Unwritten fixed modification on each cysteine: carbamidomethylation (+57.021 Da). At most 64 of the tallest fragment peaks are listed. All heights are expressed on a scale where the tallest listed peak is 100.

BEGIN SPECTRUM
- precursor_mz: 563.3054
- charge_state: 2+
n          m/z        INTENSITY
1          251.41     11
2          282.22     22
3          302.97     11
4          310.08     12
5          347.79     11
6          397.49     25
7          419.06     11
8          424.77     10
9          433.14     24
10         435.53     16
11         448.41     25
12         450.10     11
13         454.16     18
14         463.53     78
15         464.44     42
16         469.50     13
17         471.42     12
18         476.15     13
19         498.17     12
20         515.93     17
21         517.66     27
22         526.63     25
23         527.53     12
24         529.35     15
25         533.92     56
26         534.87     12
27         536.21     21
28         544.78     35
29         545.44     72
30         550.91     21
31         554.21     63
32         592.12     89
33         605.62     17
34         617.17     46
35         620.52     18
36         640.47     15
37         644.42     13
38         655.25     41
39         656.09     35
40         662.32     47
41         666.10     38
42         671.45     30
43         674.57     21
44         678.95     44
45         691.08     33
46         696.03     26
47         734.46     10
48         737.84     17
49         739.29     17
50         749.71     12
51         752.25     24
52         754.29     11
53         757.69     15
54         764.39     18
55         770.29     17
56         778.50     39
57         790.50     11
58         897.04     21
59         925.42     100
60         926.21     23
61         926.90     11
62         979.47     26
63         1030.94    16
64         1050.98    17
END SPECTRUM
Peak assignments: 310.08 y2 +YK, 592.12 y5 +QPG, 691.08 y6 +V, 778.50 y7 +S, 925.42 y8 +F, 463.53 y8++, 662.32 b6, 979.47 b9 +PGY, 554.21 p-H2O++
Best match: SLFSVQPGYK (prob. 0.99)
Cleavages seen: 7 of 9 | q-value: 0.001 | Residues whose order the peaks leave open: S1-L2, P7-G8

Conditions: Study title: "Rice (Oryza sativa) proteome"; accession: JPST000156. The sample under study is from Oryza sativa. Experimental condition: material: undifferentiated cultured cells; extract: tryptic digest; fraction: IEF fraction 5. Digestion: trypsin. Instrument used: LTQ Orbitrap. Low-resolution MS/MS; allow 0.5 m/z on fragment masses.